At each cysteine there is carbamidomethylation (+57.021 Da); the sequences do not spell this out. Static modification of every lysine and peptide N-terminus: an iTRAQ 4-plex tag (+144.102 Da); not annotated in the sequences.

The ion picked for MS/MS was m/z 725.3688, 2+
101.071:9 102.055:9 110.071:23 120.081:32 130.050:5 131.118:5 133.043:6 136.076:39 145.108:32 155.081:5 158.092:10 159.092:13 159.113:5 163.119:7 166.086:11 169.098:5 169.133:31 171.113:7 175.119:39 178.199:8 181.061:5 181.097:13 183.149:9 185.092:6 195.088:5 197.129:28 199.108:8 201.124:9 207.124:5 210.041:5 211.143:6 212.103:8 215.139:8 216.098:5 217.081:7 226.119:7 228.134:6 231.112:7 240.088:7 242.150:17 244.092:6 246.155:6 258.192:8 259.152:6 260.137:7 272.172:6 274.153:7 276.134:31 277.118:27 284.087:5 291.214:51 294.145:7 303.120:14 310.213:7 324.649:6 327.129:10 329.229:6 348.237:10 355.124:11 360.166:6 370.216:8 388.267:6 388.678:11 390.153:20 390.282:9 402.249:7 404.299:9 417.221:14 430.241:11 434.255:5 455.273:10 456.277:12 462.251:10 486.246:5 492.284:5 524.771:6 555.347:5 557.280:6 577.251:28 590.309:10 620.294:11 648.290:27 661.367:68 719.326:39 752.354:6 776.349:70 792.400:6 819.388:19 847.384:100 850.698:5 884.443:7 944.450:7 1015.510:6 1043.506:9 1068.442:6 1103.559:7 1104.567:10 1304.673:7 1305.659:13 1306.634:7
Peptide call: SGQCAAGAPVLQF, very strong
PTMs: only the fixed ones | Elemental formula: C60[13C]3H100N17[15N]O19S | Precursor error: +1.8 ppm | Protein: N-acetylglucosamine-6-phosphate deacetylase (Amdhd2, Q8JZV7) | Residues: 3-15 | Neutral mass: 1448.723 Da | Order not fixed by the main ion series: S1-Q3, P9-V10
Fragment matches: {"imm(Q)": 101.071, "imm(F)": 120.081, "imm(C(cam))": 133.043, "whole tag": 145.108, "y1": 166.086, "int. GAP": 226.119, "y2-H2O": 276.134, "y2-NH3": 277.118, "y2": 294.145, "int. PVL": 310.213, "b3": 417.221, "b4": 577.251, "a5": 620.294, "b5": 648.290, "b6": 719.326, "b7": 776.349, "a8": 819.388, "b8": 847.384, "a10": 1015.510, "b10": 1043.506}

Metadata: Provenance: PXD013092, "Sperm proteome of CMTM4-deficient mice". Material from Mus musculus was analysed. Recorded for this sample: material: sperm; itraq mix: Cmtm4 knockout and wild type. Enzyme: trypsin. Instrument for these spectra: Q Exactive.